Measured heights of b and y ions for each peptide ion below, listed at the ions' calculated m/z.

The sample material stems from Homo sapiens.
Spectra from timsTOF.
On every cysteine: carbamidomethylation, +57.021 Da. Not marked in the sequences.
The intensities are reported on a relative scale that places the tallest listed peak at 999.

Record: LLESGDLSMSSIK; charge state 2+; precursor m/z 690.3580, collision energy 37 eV
227.175 [294] = b2
347.229 [285] = y3
356.218 [299] = b3
434.261 [362] = y4
443.250 [367] = b4
565.301 [227] = y5
615.298 [145] = b6
652.333 [999] = y6
728.383 [188] = b7
765.417 [328] = y7
880.444 [410] = y8
937.466 [830] = y9
1024.498 [748] = y10
1153.541 [724] = y11

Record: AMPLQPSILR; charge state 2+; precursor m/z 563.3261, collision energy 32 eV
288.203 [160] = y2
413.222 [145] = b4
488.319 [145] = y4
585.372 [999] = y5
713.430 [373] = y6
826.515 [250] = y7
923.567 [427] = y8

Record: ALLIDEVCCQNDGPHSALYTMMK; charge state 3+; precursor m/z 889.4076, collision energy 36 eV
298.213 [641] = b3
411.297 [896] = b4
510.241 [503] = y4
526.324 [999] = b5
655.366 [407] = b6
732.834 [572] = y13(2+)
754.435 [434] = b7
956.894 [689] = y16(2+)
1070.950 [448] = y18(2+)
1074.496 [317] = b9
1081.517 [420] = y9
1128.463 [214] = y19(2+)
1129.514 [834] = b20(2+)
1185.005 [827] = y20(2+)
1241.547 [234] = y21(2+)
1464.661 [62] = y13

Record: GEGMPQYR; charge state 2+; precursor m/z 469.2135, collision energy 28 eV
187.071 [126] = b2
244.093 [132] = b3
338.182 [124] = y2
375.133 [204] = b4
466.241 [95] = y3
563.294 [999] = y4
694.334 [23] = y5
751.356 [348] = y6

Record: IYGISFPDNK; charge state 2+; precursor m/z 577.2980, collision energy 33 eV
277.155 [916] = b2
334.176 [708] = b3
447.260 [999] = b4
473.235 [708] = y4
620.304 [721] = y5
707.336 [958] = y6
820.420 [943] = y7
877.441 [874] = y8
1040.505 [749] = y9

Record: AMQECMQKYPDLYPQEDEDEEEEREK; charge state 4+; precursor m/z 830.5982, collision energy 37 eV
331.143 [883] = b3
620.217 [558] = b5
691.781 [953] = b11(2+)
751.257 [221] = b6
782.816 [662] = y12(2+)
819.384 [604] = y6
831.342 [895] = y13(2+)
1007.411 [999] = b8
1075.456 [627] = y17(2+)

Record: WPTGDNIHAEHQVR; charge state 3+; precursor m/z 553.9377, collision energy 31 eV
274.187 [449] = y2
284.139 [387] = b2
385.187 [320] = b3
402.246 [471] = y3
438.725 [56] = y7(2+)
495.267 [573] = y8(2+)
539.305 [584] = y4
552.289 [556] = y9(2+)
609.802 [488] = y10(2+)
629.784 [517] = b11(2+)
638.313 [892] = y11(2+)
668.347 [780] = y5
688.837 [314] = y12(2+)
693.813 [365] = b12(2+)
737.363 [707] = y13(2+)
739.385 [999] = y6
876.443 [438] = y7
989.528 [337] = y8
992.458 [275] = b9
1275.619 [286] = y11

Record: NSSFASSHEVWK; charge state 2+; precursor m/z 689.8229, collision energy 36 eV
202.082 [726] = b2
561.303 [406] = y4
698.362 [390] = y5
785.394 [375] = y6
818.343 [226] = b8
872.426 [718] = y7
943.463 [999] = y8
947.385 [695] = b9
1046.454 [500] = b10
1090.532 [414] = y9
1177.564 [671] = y10

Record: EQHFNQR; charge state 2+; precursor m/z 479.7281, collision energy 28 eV
395.167 [451] = b3
417.220 [999] = y3
564.289 [500] = y4
701.348 [548] = y5
829.406 [305] = y6

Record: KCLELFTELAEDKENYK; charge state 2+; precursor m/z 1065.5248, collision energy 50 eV
402.217 [278] = b3
424.219 [402] = y3
531.260 [515] = b4
553.262 [494] = y4
644.344 [494] = b5
681.357 [999] = y5
791.412 [659] = b6
796.384 [536] = y6
892.460 [494] = b7
996.463 [659] = y8
1109.547 [587] = y9
1134.586 [453] = b9
1238.590 [463] = y10
1449.693 [247] = b12

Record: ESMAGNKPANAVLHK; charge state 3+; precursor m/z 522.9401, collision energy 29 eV
217.082 [297] = b2
284.172 [315] = y2
397.256 [579] = y3
419.159 [168] = b4
425.251 [327] = y8(2+)
489.298 [240] = y9(2+)
496.324 [177] = y4
546.320 [246] = y10(2+)
567.361 [447] = y5
574.830 [447] = y11(2+)
610.349 [438] = y12(2+)
675.869 [189] = y13(2+)
681.404 [279] = y6
719.385 [315] = y14(2+)
752.441 [186] = y7
849.494 [999] = y8
977.589 [60] = y9

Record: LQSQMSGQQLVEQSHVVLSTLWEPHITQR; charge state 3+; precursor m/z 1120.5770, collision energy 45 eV
588.281 [751] = b5
675.313 [262] = b6
751.421 [365] = y6
880.464 [168] = y7
940.470 [583] = b17(2+)
988.452 [66] = b9
1280.675 [153] = y10
1452.245 [999] = y25(2+)